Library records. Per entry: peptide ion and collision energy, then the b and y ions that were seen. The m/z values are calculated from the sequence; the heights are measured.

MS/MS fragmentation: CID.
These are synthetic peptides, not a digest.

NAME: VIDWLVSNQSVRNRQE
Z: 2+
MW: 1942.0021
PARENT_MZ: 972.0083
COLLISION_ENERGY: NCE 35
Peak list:
276.119=1[y(2)] 328.187=8[b(3)] 432.220=7[y(3)] 508.765=3[y(8)++] 514.266=26[b(4)] 546.263=21[y(4)]
565.787=11[y(9)++] 609.303=16[y(10)++] 627.350=20[b(5)] 658.837=10[y(11)++] 699.380=9[b(12)++] 702.364=4[y(5)]
715.379=15[y(12)++] 726.419=18[b(6)] 756.402=3[b(13)++] 801.433=7[y(6)] 808.419=1000[y(13)++] 813.451=12[b(7)]
834.452=96[b(14)++] 865.932=32[y(14)++] 888.465=10[y(7)] 898.482=84[b(15)++] 922.474=9[y(15)++] 927.493=5[b(8)]
1016.523=5[y(8)] 1055.552=8[b(9)] 1130.566=4[y(9)] 1142.584=4[b(10)] 1217.598=8[y(10)] 1241.652=4[b(11)]
1316.667=7[y(11)] 1397.754=17[b(12)] 1429.751=2[y(12)] 1511.797=5[b(13)] 1615.830=1[y(13)] 1667.898=1[b(14)]
1730.857=1[y(14)]
$$$$

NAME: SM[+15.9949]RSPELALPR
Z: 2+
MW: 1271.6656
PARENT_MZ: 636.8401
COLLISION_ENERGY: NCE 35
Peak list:
235.075=35[b(2)] 272.172=255[y(2)] 285.192=29[y(5)++] 288.134=49[b(5)++] 352.655=15[b(6)++] 385.256=183[y(3)]
391.176=182[b(3)] 398.240=46[y(7)++] 409.197=63[b(7)++] 456.293=128[y(4)] 478.208=124[b(4)] 501.258=61[b(9)++]
519.806=224[y(9)++] 549.784=92[b(10)++] 569.377=1000[y(5)] 575.261=109[b(5)] 593.324=310[y(10)++] 698.420=66[y(6)]
704.303=437[b(6)] 795.472=578[y(7)] 817.387=42[b(7)] 882.504=595[y(8)] 888.424=134[b(8)] 1001.508=315[b(9)]
1098.561=102[b(10)]
$$$$

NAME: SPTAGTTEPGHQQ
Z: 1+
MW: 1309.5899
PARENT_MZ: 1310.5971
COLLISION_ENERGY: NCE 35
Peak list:
412.194=53[y(3)] 414.198=2[b(5)] 469.215=13[y(4)] 515.246=3[b(6)] 566.268=1000[y(5)] 695.311=49[y(6)]
745.336=50[b(8)] 796.358=69[y(7)] 842.389=8[b(9)] 897.406=41[y(8)] 899.411=16[b(10)] 954.428=162[y(9)]
1025.465=236[y(10)] 1036.469=478[b(11)] 1126.512=444[y(11)] 1164.528=774[b(12)] 1223.565=31[y(12)]
$$$$

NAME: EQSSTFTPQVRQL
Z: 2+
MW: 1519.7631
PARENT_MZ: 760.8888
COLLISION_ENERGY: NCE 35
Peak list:
258.108=18[b(2)] 260.160=10[y(2)] 345.140=7[b(3)] 416.262=225[y(3)] 421.248=3[y(7)++] 432.173=5[b(4)]
515.330=119[y(4)] 533.220=19[b(5)] 545.306=6[y(9)++] 631.312=17[b(11)++] 632.338=80[y(11)++] 643.389=31[y(5)]
680.289=62[b(6)] 695.341=96[b(12)++] 696.367=29[y(12)++] 740.441=1000[y(6)] 781.336=69[b(7)] 841.489=412[y(7)]
878.389=5[b(8)] 988.557=264[y(8)] 1006.448=14[b(9)] 1089.605=61[y(9)] 1105.516=63[b(10)] 1176.637=31[y(10)]
1261.617=25[b(11)] 1263.669=71[y(11)] 1391.728=1[y(12)]
$$$$

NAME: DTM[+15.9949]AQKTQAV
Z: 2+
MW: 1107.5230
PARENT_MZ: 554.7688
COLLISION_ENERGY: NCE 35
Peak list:
189.123=106[y(2)] 217.082=13[b(2)] 317.182=33[y(3)] 346.158=28[b(6)++] 364.117=67[b(3)] 373.214=13[y(7)++]
396.681=10[b(7)++] 418.230=73[y(4)] 435.154=108[b(4)] 446.731=255[y(8)++] 460.711=110[b(8)++] 496.229=1000[b(9)++]
497.255=986[y(9)++] 546.325=508[y(5)] 563.213=101[b(5)] 674.383=110[y(6)] 691.308=57[b(6)] 745.420=173[y(7)]
792.356=80[b(7)] 892.456=29[y(8)] 920.414=326[b(8)] 991.451=53[b(9)] 993.503=3[y(9)]
$$$$

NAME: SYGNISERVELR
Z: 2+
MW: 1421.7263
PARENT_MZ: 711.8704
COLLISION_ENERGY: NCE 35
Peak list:
251.103=39[b(2)] 288.203=586[y(2)] 308.124=16[b(3)] 401.233=7[y(6)++] 417.246=33[y(3)] 422.167=39[b(4)]
444.749=11[y(7)++] 454.217=4[b(8)++] 501.291=30[y(8)++] 516.314=94[y(4)] 535.251=31[b(5)] 558.312=27[y(9)++]
568.273=6[b(10)++] 586.823=57[y(10)++] 622.283=8[b(6)] 624.815=5[b(11)++] 668.354=18[y(11)++] 672.415=128[y(5)]
751.326=12[b(7)] 801.458=11[y(6)] 888.490=26[y(7)] 907.427=55[b(8)] 1001.574=6[y(8)] 1006.495=49[b(9)]
1115.617=3[y(9)] 1135.538=1000[b(10)] 1172.638=6[y(10)] 1248.622=161[b(11)] 1335.702=1[y(11)]
$$$$

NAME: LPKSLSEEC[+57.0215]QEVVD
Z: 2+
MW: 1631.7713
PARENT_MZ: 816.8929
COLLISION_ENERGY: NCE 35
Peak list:
233.113=8[y(2)] 332.182=12[y(3)] 339.239=33[b(3)] 426.271=40[b(4)] 461.224=12[y(4)] 539.355=102[b(5)]
586.784=51[b(10)++] 589.283=69[y(5)] 626.387=93[b(6)] 651.306=218[b(11)++] 700.840=940[b(12)++] 749.313=159[y(6)]
750.374=1000[b(13)++] 755.430=200[b(7)] 760.351=203[y(13)++] 878.356=37[y(7)] 884.472=125[b(8)] 1007.399=25[y(8)]
1044.503=71[b(9)] 1094.431=56[y(9)] 1172.562=79[b(10)] 1207.515=13[y(10)] 1294.547=33[y(11)] 1301.604=128[b(11)]
1400.673=98[b(12)] 1422.642=14[y(12)]
$$$$

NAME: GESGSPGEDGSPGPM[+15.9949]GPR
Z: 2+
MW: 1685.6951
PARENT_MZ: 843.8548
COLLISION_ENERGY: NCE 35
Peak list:
272.172=7[y(2)] 274.103=7[b(3)] 329.193=24[y(3)] 331.125=3[b(4)] 418.157=41[b(5)] 476.229=3[y(4)]
515.210=11[b(6)] 558.243=2[y(11)++] 572.231=9[b(7)] 573.281=46[y(5)] 586.754=1[y(12)++] 630.303=51[y(6)]
635.280=1000[y(13)++] 678.796=78[y(14)++] 701.274=45[b(8)] 707.307=70[y(15)++] 727.356=774[y(7)] 750.823=157[y(16)++]
814.388=56[y(8)] 815.344=11[y(17)++] 816.301=90[b(9)] 871.409=201[y(9)] 873.322=26[b(10)] 960.354=250[b(11)]
986.436=171[y(10)] 1057.407=14[b(12)] 1114.428=20[b(13)] 1115.479=40[y(11)] 1172.500=37[y(12)] 1211.481=1[b(14)]
1269.553=394[y(13)] 1356.585=6[y(14)] 1358.516=28[b(15)] 1413.606=5[y(15)] 1415.538=10[b(16)] 1500.638=2[y(16)]
1512.591=2[b(17)]
$$$$

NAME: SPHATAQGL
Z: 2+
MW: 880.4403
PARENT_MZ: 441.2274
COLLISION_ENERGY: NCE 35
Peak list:
132.102=68[y(1)] 185.092=17[b(2)] 189.123=536[y(2)] 197.098=1[b(4)++] 283.140=6[b(6)++] 317.182=111[y(3)]
322.151=38[b(3)] 347.169=64[b(7)++] 349.185=10[y(7)++] 375.680=203[b(8)++] 388.219=85[y(4)] 393.188=42[b(4)]
397.711=6[y(8)++] 489.267=33[y(5)] 494.236=116[b(5)] 560.304=27[y(6)] 565.273=164[b(6)] 693.331=1000[b(7)]
697.363=20[y(7)] 750.353=231[b(8)] 794.416=1[y(8)]
$$$$

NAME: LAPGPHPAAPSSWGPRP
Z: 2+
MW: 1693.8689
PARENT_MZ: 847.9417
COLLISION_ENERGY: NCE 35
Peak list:
272.172=1[y(2)] 282.181=1[b(3)] 339.203=1[b(4)] 369.224=2[y(3)] 371.206=2[b(8)++] 426.246=5[y(4)]
436.255=2[b(5)] 442.225=1[y(8)++] 455.251=1[b(10)++] 498.767=1[b(11)++] 513.262=1[y(10)++] 542.283=1[b(12)++]
561.788=4[y(11)++] 573.314=27[b(6)] 612.325=4[y(5)] 630.318=3[y(12)++] 663.833=1[b(14)++] 670.367=3[b(7)]
678.844=18[y(13)++] 699.357=4[y(6)] 707.355=27[y(14)++] 712.359=1[b(15)++] 741.404=10[b(8)] 755.881=1000[y(15)++]
786.389=3[y(7)] 790.410=21[b(16)++] 791.400=35[y(16)++] 812.441=24[b(9)] 883.442=49[y(8)] 909.494=1[b(10)]
954.479=19[y(9)] 996.526=2[b(11)] 1025.516=10[y(10)] 1083.558=1[b(12)] 1122.569=172[y(11)] 1259.628=6[y(12)]
1269.637=5[b(13)] 1326.659=2[b(14)] 1356.681=5[y(13)] 1413.702=12[y(14)] 1510.755=3[y(15)]
$$$$

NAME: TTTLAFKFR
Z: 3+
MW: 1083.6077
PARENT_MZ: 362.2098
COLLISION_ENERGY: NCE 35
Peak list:
161.597=1[y(2)++] 175.119=70[y(1)] 203.103=103[b(2)] 225.645=3[y(3)++] 299.179=5[y(4)++] 304.150=1[b(3)]
322.187=12[y(2)] 334.698=15[y(5)++] 382.221=1[b(7)++] 391.240=19[y(6)++] 417.234=1[b(4)] 441.763=1000[y(7)++]
450.282=5[y(3)] 488.271=4[b(5)] 492.287=149[y(8)++] 597.351=5[y(4)] 635.340=1[b(6)] 668.388=11[y(5)]
781.472=2[y(6)]
$$$$

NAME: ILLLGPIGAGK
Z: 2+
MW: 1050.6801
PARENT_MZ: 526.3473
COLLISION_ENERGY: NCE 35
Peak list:
204.134=17[y(2)] 227.175=365[b(2)] 275.171=10[y(3)] 300.179=1[y(7)++] 332.193=48[y(4)] 340.259=448[b(3)]
356.721=1[y(8)++] 413.263=180[y(9)++] 445.277=2[y(5)] 453.344=414[b(4)] 469.805=12[y(10)++] 510.365=154[b(5)]
542.330=209[y(6)] 599.351=1000[y(7)] 607.418=4[b(6)] 712.435=474[y(8)] 720.502=34[b(7)] 777.523=8[b(8)]
825.519=750[y(9)] 848.560=35[b(9)] 905.582=6[b(10)] 938.603=33[y(10)]
$$$$

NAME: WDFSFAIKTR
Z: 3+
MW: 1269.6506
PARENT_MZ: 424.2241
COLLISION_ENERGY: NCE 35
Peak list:
175.119=7[y(1)] 202.634=14[y(3)++] 259.176=26[y(4)++] 276.167=45[y(2)] 294.695=44[y(5)++] 302.114=99[b(2)]
368.229=57[y(6)++] 404.262=107[y(3)] 411.745=200[y(7)++] 449.182=6[b(3)] 485.279=644[y(8)++] 498.253=1[b(8)++]
517.346=41[y(4)] 536.214=1[b(4)] 542.793=1000[y(9)++] 588.383=26[y(5)] 683.282=2[b(5)] 735.451=7[y(6)]
754.320=2[b(6)] 822.483=12[y(7)] 867.404=1[b(7)]
$$$$

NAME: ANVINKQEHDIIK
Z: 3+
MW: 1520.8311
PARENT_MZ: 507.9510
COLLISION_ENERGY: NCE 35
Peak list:
147.113=14[y(1)] 186.087=243[b(2)] 187.144=17[y(3)++] 260.197=20[y(2)] 285.156=121[b(3)] 313.187=22[y(5)++]
320.692=3[b(6)++] 373.281=62[y(3)] 377.708=11[y(6)++] 384.722=4[b(7)++] 398.240=22[b(4)] 441.738=14[y(7)++]
449.243=11[b(8)++] 488.308=64[y(4)] 512.283=2[b(5)] 517.773=13[b(9)++] 562.807=279[y(9)++] 575.286=118[b(10)++]
619.349=1000[y(10)++] 625.367=70[y(5)] 631.828=85[b(11)++] 640.378=13[b(6)] 668.883=935[y(11)++] 688.370=198[b(12)++]
725.904=119[y(12)++] 754.409=27[y(6)] 768.436=10[b(7)] 882.468=19[y(7)] 897.479=12[b(8)] 1010.563=3[y(8)]
1124.606=4[y(9)] 1262.649=1[b(11)]
$$$$